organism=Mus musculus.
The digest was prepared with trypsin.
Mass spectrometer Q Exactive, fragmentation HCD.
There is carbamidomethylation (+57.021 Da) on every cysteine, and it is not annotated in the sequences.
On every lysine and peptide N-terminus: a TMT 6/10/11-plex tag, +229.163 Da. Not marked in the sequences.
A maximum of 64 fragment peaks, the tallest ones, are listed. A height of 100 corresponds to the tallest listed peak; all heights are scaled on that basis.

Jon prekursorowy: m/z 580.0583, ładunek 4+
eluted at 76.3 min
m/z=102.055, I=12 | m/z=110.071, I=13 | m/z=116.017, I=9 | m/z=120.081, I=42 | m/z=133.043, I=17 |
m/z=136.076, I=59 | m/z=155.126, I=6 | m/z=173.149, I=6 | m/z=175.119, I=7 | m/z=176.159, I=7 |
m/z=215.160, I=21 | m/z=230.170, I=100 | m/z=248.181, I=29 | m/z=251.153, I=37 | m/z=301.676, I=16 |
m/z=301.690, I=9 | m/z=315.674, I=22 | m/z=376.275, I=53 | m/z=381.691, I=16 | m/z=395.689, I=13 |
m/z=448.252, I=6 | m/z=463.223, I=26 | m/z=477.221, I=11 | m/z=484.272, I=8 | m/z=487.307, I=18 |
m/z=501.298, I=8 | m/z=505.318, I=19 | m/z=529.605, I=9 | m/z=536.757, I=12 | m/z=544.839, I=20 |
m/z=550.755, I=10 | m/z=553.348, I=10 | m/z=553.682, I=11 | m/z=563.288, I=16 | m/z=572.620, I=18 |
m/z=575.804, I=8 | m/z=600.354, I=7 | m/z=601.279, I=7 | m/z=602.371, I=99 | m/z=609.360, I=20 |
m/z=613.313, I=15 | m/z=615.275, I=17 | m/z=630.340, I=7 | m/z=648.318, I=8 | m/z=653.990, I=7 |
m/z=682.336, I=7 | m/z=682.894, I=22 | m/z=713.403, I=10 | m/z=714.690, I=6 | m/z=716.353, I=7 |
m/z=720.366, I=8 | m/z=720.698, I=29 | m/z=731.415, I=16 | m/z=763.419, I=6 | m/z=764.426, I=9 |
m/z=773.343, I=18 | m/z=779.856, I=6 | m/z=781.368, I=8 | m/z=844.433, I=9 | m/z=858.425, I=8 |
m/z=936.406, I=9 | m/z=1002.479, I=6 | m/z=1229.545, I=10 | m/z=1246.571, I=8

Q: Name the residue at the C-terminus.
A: K, that is, lysine.

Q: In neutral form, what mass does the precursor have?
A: Taking the proton mass 1.00728 off the m/z and then multiplying by 4 gives 2316.204 Da.

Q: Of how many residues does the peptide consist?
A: It contains 12 residues.

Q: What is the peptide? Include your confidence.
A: RDECYFEKEPEK (very strong, 99%)

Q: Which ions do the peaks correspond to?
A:
102.06 → imm. E
120.08 → imm. F
133.04 → imm. C(cam)
136.08 → imm. Y
230.17 → whole tag
251.15 → b2++
301.69 → y3++
315.67 → b3++
376.28 → y1+
395.69 → b4++
477.22 → b5++
484.27 → b2-NH3+
487.31 → y2-H2O+
501.30 → b2+
505.32 → y2+
529.61 → b8+++
544.84 → y5++
550.76 → b6++
572.62 → b9+++
575.80 → prec-NH3++++
600.35 → y6-H2O++
602.37 → y3+
609.36 → y6++
613.31 → b3-NH3+
615.28 → b7++
630.34 → b3+
682.89 → y7++
713.40 → y4-H2O+
731.42 → y4+
763.42 → internal FEKE
764.43 → y8++
773.34 → b4-NH3+
858.43 → b9++
936.41 → b5-NH3+
1229.55 → b7+